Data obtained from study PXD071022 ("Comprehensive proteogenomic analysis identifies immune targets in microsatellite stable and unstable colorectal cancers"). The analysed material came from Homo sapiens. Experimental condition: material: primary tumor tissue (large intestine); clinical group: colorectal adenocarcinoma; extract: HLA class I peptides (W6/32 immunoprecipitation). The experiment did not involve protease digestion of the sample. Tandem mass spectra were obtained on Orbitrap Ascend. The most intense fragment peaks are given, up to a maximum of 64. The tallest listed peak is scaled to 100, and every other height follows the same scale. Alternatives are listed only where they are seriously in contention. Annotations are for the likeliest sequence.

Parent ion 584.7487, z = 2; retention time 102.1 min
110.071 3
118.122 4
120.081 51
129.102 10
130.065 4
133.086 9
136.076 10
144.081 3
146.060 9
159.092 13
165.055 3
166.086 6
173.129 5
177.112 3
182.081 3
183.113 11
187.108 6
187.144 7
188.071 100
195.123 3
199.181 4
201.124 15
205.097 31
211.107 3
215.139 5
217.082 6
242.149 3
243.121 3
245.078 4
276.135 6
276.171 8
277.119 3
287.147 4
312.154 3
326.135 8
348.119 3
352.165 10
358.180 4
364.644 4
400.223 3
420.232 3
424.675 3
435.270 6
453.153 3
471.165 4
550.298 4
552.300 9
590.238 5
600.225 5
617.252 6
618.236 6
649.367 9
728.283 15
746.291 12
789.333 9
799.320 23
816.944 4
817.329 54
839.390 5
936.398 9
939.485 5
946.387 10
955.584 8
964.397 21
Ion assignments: immonium H (110.07), immonium F (120.08), immonium W (159.09), y1 (205.10), internal FQ (276.14), y2 (352.17), b6-18^2 (364.64), b4-18 (453.15), b4 (471.17), a5 (590.24), b5-18 (600.23), b5 (618.24), b6-18 (728.28), b6 (746.29), a7 (789.33), b7-18 (799.32), b7 (817.33), a8 (936.40), b8-18 (946.39), b8 (964.40)
Match: ETCHFQAFW (near certain, 99%)
Molecular formula: C55H69N13O14S
Calculated mass: 1167.4808 Da
Precursor error: +1.8 ppm
Cleavages seen: 5 of 8
Measured neutral mass: 1167.483 Da
Order not fixed by the main ion series: E1-H4